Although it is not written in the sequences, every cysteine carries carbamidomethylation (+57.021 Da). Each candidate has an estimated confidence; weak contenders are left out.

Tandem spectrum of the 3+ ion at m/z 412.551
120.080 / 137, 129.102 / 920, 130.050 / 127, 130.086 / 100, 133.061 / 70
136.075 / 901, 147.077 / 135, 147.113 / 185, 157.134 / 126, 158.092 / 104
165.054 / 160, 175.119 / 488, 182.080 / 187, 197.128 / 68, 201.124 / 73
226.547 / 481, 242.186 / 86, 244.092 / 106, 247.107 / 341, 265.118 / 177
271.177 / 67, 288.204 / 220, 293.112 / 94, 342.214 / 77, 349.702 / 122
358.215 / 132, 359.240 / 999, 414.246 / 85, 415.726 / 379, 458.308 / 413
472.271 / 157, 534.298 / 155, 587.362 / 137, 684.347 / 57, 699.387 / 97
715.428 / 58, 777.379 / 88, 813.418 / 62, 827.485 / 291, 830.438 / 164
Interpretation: EYLDQLRGNK (weak); alternatively EYLDQIRGNK (weak)
Leucine and isoleucine cannot be told apart here.
Neutral mass: 1234.631 Da
Matched peaks for the leading candidate:
- 129.102: y1-H2O
- 130.086: y1-NH3
- 136.075: immonium Y
- 147.113: y1
- 265.118: a2
- 293.112: b2
- 349.702: y6-NH3(2+)
- 358.215: y6(2+)
- 415.726: y7(2+)
- 472.271: y8(2+)
- 587.362: y5
- 715.428: y6
- 813.418: y7-NH3
- 830.438: y7

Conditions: The sample analysed here came from Fervidobacterium pennivorans DSM 9078. The sample: strain: DSM 9078; genome: CP003260. Cleavage enzyme: trypsin. MS used: Orbitrap Exploris 480.